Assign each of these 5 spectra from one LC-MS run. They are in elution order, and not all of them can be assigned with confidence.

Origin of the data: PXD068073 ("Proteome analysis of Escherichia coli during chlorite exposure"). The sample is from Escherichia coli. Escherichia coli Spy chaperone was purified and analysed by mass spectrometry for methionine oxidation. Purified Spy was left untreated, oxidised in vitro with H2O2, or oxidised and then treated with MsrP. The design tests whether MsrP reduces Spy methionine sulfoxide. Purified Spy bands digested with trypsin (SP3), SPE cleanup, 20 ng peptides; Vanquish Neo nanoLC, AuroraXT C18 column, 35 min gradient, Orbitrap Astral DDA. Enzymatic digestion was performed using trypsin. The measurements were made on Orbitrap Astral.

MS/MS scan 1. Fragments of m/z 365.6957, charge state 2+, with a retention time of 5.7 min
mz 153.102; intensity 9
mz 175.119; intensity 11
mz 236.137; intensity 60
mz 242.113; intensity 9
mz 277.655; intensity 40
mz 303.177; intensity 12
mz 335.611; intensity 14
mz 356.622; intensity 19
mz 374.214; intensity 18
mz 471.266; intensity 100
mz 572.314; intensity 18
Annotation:
| m/z | ion |
|---|---|
| 175.119 | y1 |
| 236.137 | y4^2 |
| 242.113 | b3-H2O |
| 277.655 | y5-H2O^2 |
| 303.177 | y2 |
| 374.214 | y3 |
| 471.266 | y4 |
| 572.314 | y5 |
Possible identities:
1) ASTPAQR | 98%
Molecular formula: C29H51N11O11
Backbone bonds with an ion: 5 of 6
Protein: Dihydrolipoyllysine-residue succinyltransferase component of 2-oxoglutarate dehydrogenase complex (sucB, P0AFG7)
Precursor neutral mass: 729.377 Da

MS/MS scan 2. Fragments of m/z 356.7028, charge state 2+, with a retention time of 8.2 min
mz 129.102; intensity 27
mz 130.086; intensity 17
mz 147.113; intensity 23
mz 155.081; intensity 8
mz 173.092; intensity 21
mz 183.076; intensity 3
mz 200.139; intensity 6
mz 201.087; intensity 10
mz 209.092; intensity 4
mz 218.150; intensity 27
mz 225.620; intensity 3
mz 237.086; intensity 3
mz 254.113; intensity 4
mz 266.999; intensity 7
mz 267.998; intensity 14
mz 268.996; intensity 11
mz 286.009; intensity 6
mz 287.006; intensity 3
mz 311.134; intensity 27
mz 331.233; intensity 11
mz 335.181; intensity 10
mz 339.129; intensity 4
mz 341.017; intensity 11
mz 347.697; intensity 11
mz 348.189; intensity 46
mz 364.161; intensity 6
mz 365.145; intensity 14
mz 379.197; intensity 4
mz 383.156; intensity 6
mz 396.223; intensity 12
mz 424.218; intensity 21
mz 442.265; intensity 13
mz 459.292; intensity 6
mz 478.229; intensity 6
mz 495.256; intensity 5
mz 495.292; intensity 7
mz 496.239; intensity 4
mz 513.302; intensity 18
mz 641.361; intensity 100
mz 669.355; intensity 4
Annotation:
| m/z | ion |
|---|---|
| 129.102 | y1-H2O |
| 130.086 | y1-NH3 |
| 147.113 | y1 |
| 155.081 | a2 |
| 183.076 | b2 |
| 200.139 | y2-H2O |
| 218.150 | y2 |
| 254.113 | b3 |
| 311.134 | int(E[Dehydrated]AQ) |
| 331.233 | y3 |
| 347.697 | prec-H2O^2 |
| 348.189 | prec-NH3^2 |
| 364.161 | b4-H2O |
| 365.145 | b4-NH3 |
| 424.218 | int(E[Dehydrated]AQI) |
| 442.265 | y4-NH3 |
| 459.292 | y4 |
| 478.229 | b5-NH3 |
| 495.256 | b5 |
| 513.302 | y5-NH3 |
| 641.361 | y6 |
Possible identities:
1) AE[Dehydrated]AQIAK | 75%
2) another sequence or form | 25%
Precursor neutral mass: 711.391 Da

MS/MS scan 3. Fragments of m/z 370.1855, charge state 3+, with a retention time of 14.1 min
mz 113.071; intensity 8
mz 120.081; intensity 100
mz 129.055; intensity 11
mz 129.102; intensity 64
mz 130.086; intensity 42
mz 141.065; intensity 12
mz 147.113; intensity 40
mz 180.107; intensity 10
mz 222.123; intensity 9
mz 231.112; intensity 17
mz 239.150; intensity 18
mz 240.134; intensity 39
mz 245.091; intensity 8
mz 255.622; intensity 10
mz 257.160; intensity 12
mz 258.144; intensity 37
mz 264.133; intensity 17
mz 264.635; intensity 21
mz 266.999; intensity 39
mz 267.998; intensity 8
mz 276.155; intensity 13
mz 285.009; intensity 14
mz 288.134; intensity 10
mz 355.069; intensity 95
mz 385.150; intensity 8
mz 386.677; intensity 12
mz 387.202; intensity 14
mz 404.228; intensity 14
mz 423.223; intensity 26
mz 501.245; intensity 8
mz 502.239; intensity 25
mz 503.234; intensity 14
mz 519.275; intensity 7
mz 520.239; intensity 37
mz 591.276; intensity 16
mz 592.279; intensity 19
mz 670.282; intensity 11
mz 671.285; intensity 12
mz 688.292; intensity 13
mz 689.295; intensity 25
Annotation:
| m/z | ion |
|---|---|
| 120.081 | b2-H2O^2 |
| 129.102 | y1-H2O |
| 130.086 | y1-NH3 |
| 147.113 | y1 |
| 239.150 | b2-H2O |
| 240.134 | b2-NH3 |
| 245.091 | int(N[Ammonia-loss]F) |
| 257.160 | b2 |
| 258.144 | y2-H2O |
| 276.155 | y2 |
| 387.202 | b3-NH3 |
| 404.228 | b3 |
| 423.223 | y3 |
| 501.245 | b4-NH3 |
| 520.239 | y4 |
| 591.276 | y5 |
| 688.292 | y6-NH3 |
Possible identities:
1) KQFNAN[Ammonia-loss]FEK | 70%
2) KQFN[Ammonia-loss]ANFEK | 5%
3) another sequence or form | 25%
The peaks do not settle the modification site.
Precursor neutral mass: 1107.535 Da

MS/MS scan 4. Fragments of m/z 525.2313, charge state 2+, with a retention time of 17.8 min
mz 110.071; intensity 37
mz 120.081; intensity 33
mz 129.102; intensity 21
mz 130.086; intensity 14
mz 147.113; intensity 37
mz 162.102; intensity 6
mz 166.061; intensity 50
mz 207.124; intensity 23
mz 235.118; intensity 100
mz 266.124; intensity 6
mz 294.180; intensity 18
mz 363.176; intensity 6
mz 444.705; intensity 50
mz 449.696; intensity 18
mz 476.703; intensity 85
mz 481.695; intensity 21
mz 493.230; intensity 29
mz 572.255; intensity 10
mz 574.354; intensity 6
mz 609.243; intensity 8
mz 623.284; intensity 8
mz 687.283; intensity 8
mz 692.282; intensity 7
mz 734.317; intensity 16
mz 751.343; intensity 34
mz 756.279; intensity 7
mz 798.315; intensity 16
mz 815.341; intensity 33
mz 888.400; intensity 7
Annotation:
| m/z | ion |
|---|---|
| 110.071 | H immonium |
| 120.081 | F immonium |
| 129.102 | y1-H2O |
| 130.086 | y1-NH3 |
| 147.113 | y1 |
| 207.124 | a2 |
| 235.118 | b2 |
| 266.124 | int(HQ) |
| 294.180 | y2 |
| 363.176 | b3 |
| 444.705 | y7-CH4SO^2 |
| 476.703 | y7^2 |
| 493.230 | prec-CH4SO^2 |
| 572.255 | y4 |
| 609.243 | b5 |
| 623.284 | y5-CH4SO |
| 687.283 | y5 |
| 692.282 | b6-CH4SO |
| 751.343 | y6-CH4SO |
| 756.279 | b6 |
| 798.315 | y6-NH3 |
| 815.341 | y6 |
| 888.400 | y7-CH4SO |
Possible identities:
1) PHQDMM[Oxidation]FK | 85%
2) PHQDM[Oxidation]MFK | 15%
The peaks do not settle the modification site.
Molecular formula: C45H68N12O13S2
Backbone bonds with an ion: 7 of 7
Protein: Periplasmic chaperone Spy (spy, Q8XDZ4)
Precursor neutral mass: 1048.448 Da

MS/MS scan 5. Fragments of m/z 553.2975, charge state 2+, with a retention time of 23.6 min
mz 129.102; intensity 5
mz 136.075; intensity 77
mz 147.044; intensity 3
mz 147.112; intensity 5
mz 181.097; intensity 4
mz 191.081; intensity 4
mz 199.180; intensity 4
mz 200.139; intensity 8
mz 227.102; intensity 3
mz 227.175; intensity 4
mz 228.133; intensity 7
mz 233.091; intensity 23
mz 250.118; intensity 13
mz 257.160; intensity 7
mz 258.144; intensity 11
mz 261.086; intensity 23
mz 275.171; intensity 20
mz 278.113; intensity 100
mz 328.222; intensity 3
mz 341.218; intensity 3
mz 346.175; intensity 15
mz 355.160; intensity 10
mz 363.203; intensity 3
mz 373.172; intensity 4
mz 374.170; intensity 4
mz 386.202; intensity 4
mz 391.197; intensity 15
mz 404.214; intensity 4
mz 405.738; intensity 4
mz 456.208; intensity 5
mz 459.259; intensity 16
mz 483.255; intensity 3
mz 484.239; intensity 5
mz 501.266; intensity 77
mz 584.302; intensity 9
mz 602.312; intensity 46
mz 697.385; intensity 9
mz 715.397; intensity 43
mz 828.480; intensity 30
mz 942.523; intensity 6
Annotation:
| m/z | ion |
|---|---|
| 129.102 | y1-H2O |
| 136.075 | Y immonium |
| 147.112 | y1 |
| 199.180 | int(IL-CO) |
| 200.139 | int(NI-CO) |
| 227.102 | int(PE) |
| 227.175 | int(IL) |
| 228.133 | int(NI) |
| 250.118 | a2 |
| 257.160 | y2-H2O |
| 258.144 | y2-NH3 |
| 261.086 | b2-NH3 |
| 275.171 | y2 |
| 278.113 | b2 |
| 328.222 | int(ILT) |
| 341.218 | int(NIL) |
| 355.160 | int(PEQ) |
| 363.203 | a3 |
| 374.170 | b3-NH3 |
| 386.202 | y3-H2O |
| 391.197 | b3 |
| 404.214 | y3 |
| 405.738 | y7-H2O^2 |
| 456.208 | int(TPEQ) |
| 483.255 | y4-H2O |
| 484.239 | y4-NH3 |
| 501.266 | y4 |
| 584.302 | y5-H2O |
| 602.312 | y5 |
| 697.385 | y6-H2O |
| 715.397 | y6 |
| 828.480 | y7 |
| 942.523 | y8 |
Possible identities:
1) YNILTPEQK | 99%
Molecular formula: C50H80N12O16
Backbone bonds with an ion: 8 of 8
Protein: Periplasmic chaperone Spy (spy, Q8XDZ4)
Precursor neutral mass: 1104.580 Da